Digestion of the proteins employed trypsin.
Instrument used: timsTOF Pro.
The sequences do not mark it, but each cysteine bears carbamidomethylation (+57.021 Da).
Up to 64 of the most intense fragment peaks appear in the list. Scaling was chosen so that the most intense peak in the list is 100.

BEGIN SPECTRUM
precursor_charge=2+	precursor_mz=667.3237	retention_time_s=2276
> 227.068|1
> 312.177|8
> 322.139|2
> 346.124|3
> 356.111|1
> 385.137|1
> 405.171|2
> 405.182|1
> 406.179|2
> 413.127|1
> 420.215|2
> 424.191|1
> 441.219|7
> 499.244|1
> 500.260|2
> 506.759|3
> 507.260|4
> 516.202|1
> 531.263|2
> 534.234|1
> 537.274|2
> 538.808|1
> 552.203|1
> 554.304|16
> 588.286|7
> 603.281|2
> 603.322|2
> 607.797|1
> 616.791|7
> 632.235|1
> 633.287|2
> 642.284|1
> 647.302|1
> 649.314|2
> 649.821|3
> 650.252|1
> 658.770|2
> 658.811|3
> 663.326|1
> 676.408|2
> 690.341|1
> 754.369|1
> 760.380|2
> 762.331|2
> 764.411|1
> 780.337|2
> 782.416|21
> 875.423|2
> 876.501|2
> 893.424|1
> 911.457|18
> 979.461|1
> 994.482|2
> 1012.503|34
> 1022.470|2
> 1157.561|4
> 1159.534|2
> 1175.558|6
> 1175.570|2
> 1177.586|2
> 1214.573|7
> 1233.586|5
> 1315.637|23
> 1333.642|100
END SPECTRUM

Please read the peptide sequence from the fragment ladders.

Precursor at m/z 667.3237 and 2+, hence neutral mass 1332.633 Da.

The y ions, taken from the C-terminus, build up from water plus a proton (19.018):
y2 312.177: +293.159 = possibly H + R (order not shown)
y3 441.219: +129.042 = E
y4 554.304: +113.085 = L/I
y6 782.416: +228.112 = possibly D + L/I, or E + V, or M + P (order not shown)
y7 911.457: +129.041 = E
y8 1012.503: +101.046 = T
y9 1175.570: +163.067 = Y
From the final y ion to the whole peptide (MH+): 158.07 = possibly A + S, or G + T (order not shown)

b ions, from the N-terminus, starting at a proton (1.007):
b? 322.139: +321.132 = an unread stretch
b? 780.337: +458.198 = an unread stretch
b? 893.424: +113.087 = L/I
b? 1022.470: +129.046 = E
b? 1159.534: +137.064 = H
Last b -> MH+ - H2O (whole peptide): 156.10 = R

Putting the steps together: [gap 158.07]YTE[gap 228.112]LEHR. This is not a full sequence. Any L could be I.

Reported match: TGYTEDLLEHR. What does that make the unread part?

Gap 158.07 -> TG (158.069)
Gap 228.112 -> DL (228.111)
The whole peptide comes to 1332.631 Da, against 1332.633 measured.

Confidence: 98%
Matched peaks:
312.177,y_2
441.219,y_3
554.304,y_4
782.416,y_6
911.457,y_7
1012.503,y_8
506.759,y_8++
1175.570,y_9
588.286,y_9++
616.791,y_10++
322.139,b_3
780.337,b_7
893.424,b_8
1022.470,b_9
1159.534,b_10
424.191,y_3-NH3
537.274,y_4-NH3
764.411,y_6-H2O
994.482,y_8-H2O
1157.561,y_9-H2O
1214.573,y_10-H2O
607.797,y_10-H2O++
405.182,b_4-H2O
762.331,b_7-H2O
875.423,b_8-H2O
658.811,parent-NH3++
1333.642,parent
346.124,internal TED
507.260,y_8++ M+1